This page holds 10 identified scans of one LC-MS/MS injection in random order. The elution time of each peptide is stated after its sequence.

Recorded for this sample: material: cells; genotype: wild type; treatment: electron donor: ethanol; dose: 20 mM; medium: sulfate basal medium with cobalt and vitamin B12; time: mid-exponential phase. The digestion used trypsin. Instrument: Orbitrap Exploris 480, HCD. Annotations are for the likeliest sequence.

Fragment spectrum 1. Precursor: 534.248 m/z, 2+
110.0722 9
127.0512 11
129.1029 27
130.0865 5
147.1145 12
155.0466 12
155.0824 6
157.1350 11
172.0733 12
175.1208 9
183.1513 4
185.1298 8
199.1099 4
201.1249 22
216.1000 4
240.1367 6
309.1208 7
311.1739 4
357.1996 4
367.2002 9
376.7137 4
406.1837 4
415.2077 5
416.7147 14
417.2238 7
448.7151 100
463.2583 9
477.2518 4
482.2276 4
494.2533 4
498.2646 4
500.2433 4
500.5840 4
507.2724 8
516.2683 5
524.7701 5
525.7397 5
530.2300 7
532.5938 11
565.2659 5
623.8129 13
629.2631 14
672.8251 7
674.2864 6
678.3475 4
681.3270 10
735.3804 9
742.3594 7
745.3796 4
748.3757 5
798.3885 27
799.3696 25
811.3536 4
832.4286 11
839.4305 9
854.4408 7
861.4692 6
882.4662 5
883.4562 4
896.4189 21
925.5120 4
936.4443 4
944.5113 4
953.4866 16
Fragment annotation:
y1 147.1145
y3 367.2002
y4 482.2276
y5 629.2631
y7 799.3696
y8 896.4189
y8++ 448.7151
b2 172.0733
y1-H2O 129.1029
y1-NH3 130.0865
y5-CH4SO 565.2659
y6-CH4SO 678.3475
y8-CH4SO 832.4286
y8-CH4SO++ 416.7147
b2-NH3 155.0466
b4-NH3 309.1208
precursor-NH3++ 525.7397
internal PGIM[Oxidation]D 530.2300
Interpretation: GNPGIM[Oxidation]DGYK
Confidence: confident
Could also be: nothing close
tR = 11.4 min

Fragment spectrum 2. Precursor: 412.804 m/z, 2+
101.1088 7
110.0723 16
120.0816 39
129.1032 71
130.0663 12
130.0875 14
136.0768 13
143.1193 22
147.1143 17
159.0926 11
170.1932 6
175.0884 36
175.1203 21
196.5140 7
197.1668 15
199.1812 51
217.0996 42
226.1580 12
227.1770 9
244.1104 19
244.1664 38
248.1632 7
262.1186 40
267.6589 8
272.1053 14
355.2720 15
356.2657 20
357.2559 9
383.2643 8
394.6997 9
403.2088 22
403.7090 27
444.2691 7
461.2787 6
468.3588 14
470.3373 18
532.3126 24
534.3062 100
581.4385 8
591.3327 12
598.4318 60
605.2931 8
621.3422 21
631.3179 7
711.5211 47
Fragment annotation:
y1 147.1143
y2 244.1664
y3 357.2559
y4 470.3373
y5 598.4318
y6 711.5211
y6++ 356.2657
b2 227.1770
b3 355.2720
b4 468.3588
b5 581.4385
y1-H2O 129.1032
y1-NH3 130.0875
y2-H2O 226.1580
a2 199.1812
Imm-K 101.1088
Interpretation: ILKILPK
Confidence: confident
Could also be: nothing close
Probably mixed in: KMAIFLADKAK (3+), giving b4 444.2691, y4 461.2787, y5 532.3126, b5 591.3327
tR = 16.0 min

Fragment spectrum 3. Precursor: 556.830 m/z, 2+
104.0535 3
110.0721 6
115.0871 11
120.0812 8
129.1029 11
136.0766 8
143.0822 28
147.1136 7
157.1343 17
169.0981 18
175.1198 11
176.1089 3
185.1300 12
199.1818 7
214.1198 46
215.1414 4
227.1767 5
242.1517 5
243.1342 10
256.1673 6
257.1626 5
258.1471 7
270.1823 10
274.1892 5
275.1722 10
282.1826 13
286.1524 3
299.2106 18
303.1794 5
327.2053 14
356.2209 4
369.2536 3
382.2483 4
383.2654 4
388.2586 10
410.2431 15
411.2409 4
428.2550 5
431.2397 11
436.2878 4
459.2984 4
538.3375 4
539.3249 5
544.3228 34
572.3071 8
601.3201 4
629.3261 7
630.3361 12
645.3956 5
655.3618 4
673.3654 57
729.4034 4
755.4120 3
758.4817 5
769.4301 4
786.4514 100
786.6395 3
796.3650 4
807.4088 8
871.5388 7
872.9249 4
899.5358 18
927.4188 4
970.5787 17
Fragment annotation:
y1 175.1198
y2 303.1794
y3 431.2397
y4 544.3228
y5 673.3654
y6 786.4514
y7 899.5358
y8 970.5787
b2 143.0822
b3 214.1198
b4 327.2053
y2-NH3 286.1524
y5-H2O 655.3618
y6-NH3 769.4301
a2 115.0871
a4 299.2106
internal AI-CO 157.1343
internal AI 185.1300
internal IL-CO 199.1818
internal LE-CO 215.1414
internal IL 227.1767
internal LQ 242.1517
internal LE 243.1342
internal AAI 256.1673
internal ILE 356.2209
internal AAIL 369.2536
Interpretation: AAAILELQQR
Confidence: confident
Could also be: nothing close
tR = 22.8 min

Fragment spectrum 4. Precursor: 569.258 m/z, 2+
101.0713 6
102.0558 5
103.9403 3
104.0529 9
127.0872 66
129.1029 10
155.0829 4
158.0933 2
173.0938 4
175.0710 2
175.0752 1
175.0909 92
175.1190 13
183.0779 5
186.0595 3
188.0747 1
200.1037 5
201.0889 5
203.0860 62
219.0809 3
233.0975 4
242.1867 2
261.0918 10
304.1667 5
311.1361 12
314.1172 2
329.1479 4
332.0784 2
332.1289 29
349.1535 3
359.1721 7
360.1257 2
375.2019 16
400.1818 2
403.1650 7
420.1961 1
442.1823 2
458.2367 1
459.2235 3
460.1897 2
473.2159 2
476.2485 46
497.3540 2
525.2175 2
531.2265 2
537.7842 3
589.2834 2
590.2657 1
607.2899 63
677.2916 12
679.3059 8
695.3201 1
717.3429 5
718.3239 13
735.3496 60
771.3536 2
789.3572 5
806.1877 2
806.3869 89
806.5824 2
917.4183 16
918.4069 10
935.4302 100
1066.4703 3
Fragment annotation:
y1 175.1190
y2 304.1667
y3 375.2019
y4 476.2485
y5 607.2899
y6 735.3496
y7 806.3869
y8 935.4302
y9 1066.4703
b2 203.0860
b3 332.1289
b4 403.1650
b5 531.2265
y1-NH3 158.0933
y4-H2O 458.2367
y4-NH3 459.2235
y5-H2O 589.2834
y5-NH3 590.2657
y6-H2O 717.3429
y6-NH3 718.3239
y6-H2O++ 359.1721
y7-NH3 789.3572
y8-H2O 917.4183
y8-NH3 918.4069
b3-H2O 314.1172
a2 175.0909
internal TA-H2O 155.0829
internal TA 173.0938
internal EA-H2O 183.0779
internal AQ 200.1037
internal EA 201.0889
internal MT 233.0975
internal ME 261.0918
internal EAQ-H2O 311.1361
internal EAQ 329.1479
internal MEAQ 460.1897
Imm-Q 101.0713
Imm-E 102.0558
Imm-M 104.0529
Interpretation: AMEAQMTAER
Confidence: confident
Could also be: nothing close
tR = 11.7 min

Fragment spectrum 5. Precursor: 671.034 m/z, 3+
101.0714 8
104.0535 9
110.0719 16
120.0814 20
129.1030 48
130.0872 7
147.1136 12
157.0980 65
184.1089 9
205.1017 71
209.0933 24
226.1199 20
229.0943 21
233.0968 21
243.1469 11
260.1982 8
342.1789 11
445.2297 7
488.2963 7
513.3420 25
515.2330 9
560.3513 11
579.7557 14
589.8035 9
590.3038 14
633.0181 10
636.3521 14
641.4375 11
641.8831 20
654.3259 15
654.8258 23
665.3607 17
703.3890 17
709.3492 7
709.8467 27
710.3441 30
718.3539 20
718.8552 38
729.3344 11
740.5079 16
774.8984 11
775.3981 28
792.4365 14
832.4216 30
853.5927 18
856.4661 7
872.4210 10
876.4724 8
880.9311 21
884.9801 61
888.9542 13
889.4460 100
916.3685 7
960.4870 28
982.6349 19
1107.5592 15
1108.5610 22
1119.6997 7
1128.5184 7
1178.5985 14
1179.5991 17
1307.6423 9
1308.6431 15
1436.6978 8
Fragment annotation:
y1 147.1136
y2 260.1982
y5 513.3420
y6 641.4375
y7 740.5079
y8 853.5927
y9 982.6349
y10 1119.6997
y10++ 560.3513
y11++ 641.8831
y13++ 792.4365
y14++ 856.4661
y15++ 884.9801
y16+++ 633.0181
b2 243.1469
b6 729.3344
b8++ 515.2330
b9++ 579.7557
y1-H2O 129.1030
y1-NH3 130.0872
y15-NH3++ 876.4724
b2-NH3 226.1199
precursor-NH3+++ 665.3607
Imm-Q 101.0714
Imm-H 110.0719
Interpretation: NKGQWDYHEIVKPGVLK
Confidence: confident
Could also be: nothing close
Probably mixed in: TMNNLQEAFAGESQANRK (3+), giving b2 233.0968, y4 488.2963, y6 703.3890, y9 960.4870, y10 1107.5592, y11 1178.5985, y12 1307.6423
tR = 22.3 min

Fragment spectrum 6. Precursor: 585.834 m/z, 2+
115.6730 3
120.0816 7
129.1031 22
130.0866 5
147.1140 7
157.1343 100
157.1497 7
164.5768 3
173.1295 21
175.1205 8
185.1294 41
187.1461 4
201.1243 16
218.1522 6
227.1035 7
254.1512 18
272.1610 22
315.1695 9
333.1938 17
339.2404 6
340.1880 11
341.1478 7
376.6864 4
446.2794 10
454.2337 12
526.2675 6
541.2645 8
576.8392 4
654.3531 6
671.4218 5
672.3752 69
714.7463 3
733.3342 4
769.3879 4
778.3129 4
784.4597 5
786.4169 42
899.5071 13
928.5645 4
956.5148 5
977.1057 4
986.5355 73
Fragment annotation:
y1 147.1140
y2 333.1938
y3 446.2794
y5 672.3752
y6 786.4169
y7 899.5071
y8 986.5355
b2 185.1294
b3 272.1610
y1-H2O 129.1031
y1-NH3 130.0866
y6-NH3 769.3879
b3-H2O 254.1512
a2 157.1343
internal LS-CO 173.1295
internal LS 201.1243
internal PE 227.1035
internal SLN 315.1695
internal PEI 340.1880
internal NPE 341.1478
internal LNPE 454.2337
internal PEIW 526.2675
Interpretation: ALSLNPEIWK
Confidence: confident
Could also be: nothing close
tR = 31.8 min

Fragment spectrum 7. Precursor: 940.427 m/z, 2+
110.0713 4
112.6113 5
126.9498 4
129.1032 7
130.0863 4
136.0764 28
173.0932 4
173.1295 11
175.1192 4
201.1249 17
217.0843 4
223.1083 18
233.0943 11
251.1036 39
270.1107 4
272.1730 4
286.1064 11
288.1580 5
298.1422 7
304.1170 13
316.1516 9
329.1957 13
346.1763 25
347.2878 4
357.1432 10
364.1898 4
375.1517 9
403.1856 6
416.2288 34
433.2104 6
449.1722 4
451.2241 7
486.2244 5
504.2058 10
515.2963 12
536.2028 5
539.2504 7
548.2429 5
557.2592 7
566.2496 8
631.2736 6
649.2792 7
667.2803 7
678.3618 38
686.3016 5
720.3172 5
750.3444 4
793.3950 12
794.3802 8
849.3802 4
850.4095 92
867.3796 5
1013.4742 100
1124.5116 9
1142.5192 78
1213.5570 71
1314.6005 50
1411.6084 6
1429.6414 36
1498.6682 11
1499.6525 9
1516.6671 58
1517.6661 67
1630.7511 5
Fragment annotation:
y1 175.1192
y2 272.1730
y3 329.1957
y4 416.2288
y5 515.2963
y6 678.3618
y7 793.3950
y8 850.4095
y9 1013.4742
y10 1142.5192
y11 1213.5570
y12 1314.6005
y13 1429.6414
y14 1516.6671
b2 251.1036
b3 364.1898
b4 451.2241
b5 566.2496
b8 867.3796
y10-H2O 1124.5116
y13-H2O 1411.6084
y14-H2O 1498.6682
y14-NH3 1499.6525
b2-H2O 233.0943
b3-H2O 346.1763
b4-H2O 433.2104
b5-H2O 548.2429
b7-H2O 720.3172
a2 223.1083
internal TA 173.0932
internal SI-CO 173.1295
internal SI 201.1249
internal DT 217.0843
internal SDT-H2O 286.1064
internal SIS 288.1580
internal ISD-H2O 298.1422
internal SDT 304.1170
internal ISD 316.1516
internal SDTA 375.1517
internal SISD 403.1856
Imm-Y 136.0764
y14 iso1 1517.6661
Interpretation: YSISDTAEYGDYVSGPR
Confidence: confident
Could also be: nothing close
tR = 27.0 min

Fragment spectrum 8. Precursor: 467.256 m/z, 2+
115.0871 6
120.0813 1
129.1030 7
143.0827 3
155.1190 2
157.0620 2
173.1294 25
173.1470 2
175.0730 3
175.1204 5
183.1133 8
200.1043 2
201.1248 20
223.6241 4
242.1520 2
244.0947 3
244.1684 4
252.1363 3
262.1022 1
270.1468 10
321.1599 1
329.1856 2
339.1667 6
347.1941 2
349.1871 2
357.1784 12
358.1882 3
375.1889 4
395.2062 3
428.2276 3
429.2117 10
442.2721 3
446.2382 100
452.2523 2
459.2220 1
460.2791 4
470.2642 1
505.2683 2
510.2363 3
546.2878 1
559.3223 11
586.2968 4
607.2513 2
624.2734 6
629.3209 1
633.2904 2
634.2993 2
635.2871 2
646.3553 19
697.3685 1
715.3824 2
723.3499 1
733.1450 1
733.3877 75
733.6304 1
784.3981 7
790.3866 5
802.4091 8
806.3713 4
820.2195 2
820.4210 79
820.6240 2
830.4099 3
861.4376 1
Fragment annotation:
y1 175.1204
y3 349.1871
y4 446.2382
y4++ 223.6241
y5 559.3223
y6 646.3553
y7 733.3877
y8 820.4210
b2 201.1248
b4 375.1889
y4-H2O 428.2276
y4-NH3 429.2117
y7-H2O 715.3824
y7-H2O++ 358.1882
y8-H2O 802.4091
b2-H2O 183.1133
b3-H2O 270.1468
b4-H2O 357.1784
b5-H2O 470.2642
a2 173.1294
a4 347.1941
internal SS-H2O 157.0620
internal SS 175.0730
Interpretation: ISSSIPSSR
Confidence: confident
Could also be: nothing close
tR = 10.2 min

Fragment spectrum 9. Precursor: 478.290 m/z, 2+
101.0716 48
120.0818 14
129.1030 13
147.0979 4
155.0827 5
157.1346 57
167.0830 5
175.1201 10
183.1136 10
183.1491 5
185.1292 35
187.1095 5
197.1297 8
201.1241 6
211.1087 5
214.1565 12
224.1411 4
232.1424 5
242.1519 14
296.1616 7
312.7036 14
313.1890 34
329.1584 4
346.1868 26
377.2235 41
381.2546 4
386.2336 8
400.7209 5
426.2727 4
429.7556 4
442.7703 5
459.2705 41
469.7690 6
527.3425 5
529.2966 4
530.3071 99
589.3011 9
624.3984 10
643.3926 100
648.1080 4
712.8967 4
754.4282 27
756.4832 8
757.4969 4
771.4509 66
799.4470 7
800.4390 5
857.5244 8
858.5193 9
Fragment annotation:
y1 175.1201
y2 232.1424
y3 346.1868
y4 459.2705
y5 530.3071
y6 643.3926
y7 771.4509
y7++ 386.2336
y8++ 442.7703
b2 185.1292
b3 313.1890
b4 426.2727
y3-NH3 329.1584
y7-NH3 754.4282
b3-NH3 296.1616
a2 157.1346
internal LQ-CO 214.1565
internal LQ 242.1519
Imm-Q 101.0716
Interpretation: ALQLAINGR
Confidence: confident
Could also be: nothing close
tR = 20.9 min

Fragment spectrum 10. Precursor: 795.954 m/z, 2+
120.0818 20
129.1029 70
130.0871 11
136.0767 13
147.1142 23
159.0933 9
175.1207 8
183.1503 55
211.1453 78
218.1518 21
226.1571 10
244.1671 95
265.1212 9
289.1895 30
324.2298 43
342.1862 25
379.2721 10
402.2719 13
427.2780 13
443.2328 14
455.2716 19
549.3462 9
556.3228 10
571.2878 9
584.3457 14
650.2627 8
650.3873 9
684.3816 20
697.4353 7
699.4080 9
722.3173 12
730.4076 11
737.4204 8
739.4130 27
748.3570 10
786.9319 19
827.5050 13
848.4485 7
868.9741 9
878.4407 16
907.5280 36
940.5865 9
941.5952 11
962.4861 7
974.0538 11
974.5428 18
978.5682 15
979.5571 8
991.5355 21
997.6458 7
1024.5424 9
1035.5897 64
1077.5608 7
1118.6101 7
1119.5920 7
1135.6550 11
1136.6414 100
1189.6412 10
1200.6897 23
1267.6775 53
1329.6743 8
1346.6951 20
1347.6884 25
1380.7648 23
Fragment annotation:
y1 147.1142
y2 218.1518
y3 289.1895
y4 402.2719
y5 549.3462
y6 650.3873
y7 737.4204
y9 907.5280
y10 978.5682
y11 1035.5897
y12 1136.6414
y13 1267.6775
y14 1380.7648
y15++ 739.4130
b2 211.1453
b3 324.2298
b4 455.2716
b5 556.3228
b7 684.3816
b12 1189.6412
y1-H2O 129.1029
y1-NH3 130.0871
y15-H2O++ 730.4076
b11-H2O 1024.5424
a2 183.1503
a4 427.2780
internal PLM 342.1862
internal PLMT 443.2328
Imm-F 120.0818
Interpretation: LPLMTGALGSTFIAAK
Confidence: confident
Could also be: nothing close
tR = 36.6 min